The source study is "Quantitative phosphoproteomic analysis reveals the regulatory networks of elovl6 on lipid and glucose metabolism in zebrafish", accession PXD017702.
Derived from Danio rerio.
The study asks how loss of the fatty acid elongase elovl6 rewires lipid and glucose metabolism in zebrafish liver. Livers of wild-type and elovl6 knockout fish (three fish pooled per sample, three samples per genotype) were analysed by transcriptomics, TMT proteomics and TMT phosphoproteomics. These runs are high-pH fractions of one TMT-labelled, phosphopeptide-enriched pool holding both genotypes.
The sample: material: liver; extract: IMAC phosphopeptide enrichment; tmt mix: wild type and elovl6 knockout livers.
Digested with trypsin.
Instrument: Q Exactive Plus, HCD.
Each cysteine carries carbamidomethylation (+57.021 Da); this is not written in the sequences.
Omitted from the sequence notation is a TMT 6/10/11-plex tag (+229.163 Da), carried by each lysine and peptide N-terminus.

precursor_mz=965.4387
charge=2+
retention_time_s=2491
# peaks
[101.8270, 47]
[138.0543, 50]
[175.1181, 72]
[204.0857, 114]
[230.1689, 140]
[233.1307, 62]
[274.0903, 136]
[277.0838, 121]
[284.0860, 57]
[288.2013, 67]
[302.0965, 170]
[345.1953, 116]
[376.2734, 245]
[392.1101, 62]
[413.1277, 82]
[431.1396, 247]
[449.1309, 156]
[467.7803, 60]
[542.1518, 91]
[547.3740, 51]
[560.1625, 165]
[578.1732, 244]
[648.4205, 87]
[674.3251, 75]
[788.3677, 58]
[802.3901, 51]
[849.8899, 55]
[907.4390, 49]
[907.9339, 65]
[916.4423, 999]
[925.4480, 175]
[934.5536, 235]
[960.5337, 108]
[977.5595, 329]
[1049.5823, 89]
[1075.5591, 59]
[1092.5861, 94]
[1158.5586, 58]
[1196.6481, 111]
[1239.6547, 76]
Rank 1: DLGSMS[Phospho]LENPCELR 45%; DLGS[Phospho]MSLENPCELR 45%
Localization is not certain.
Source protein: Autophagy-related protein 2 homolog A (atg2a, A0A0R4IKT5)
Position in protein: 832-845
Species: Danio rerio
Neutral mass: 1928.863 Da
Peak labels, assuming the first: 175.1181 is y1; 288.2013 is y2; 674.3251 is y5; 788.3677 is y6; 345.1953 is b1; 802.3901 is b6-H3PO4; 1158.5586 is b9-H3PO4; 916.4423 is precursor-H3PO4 2+; 230.1689 is tag ion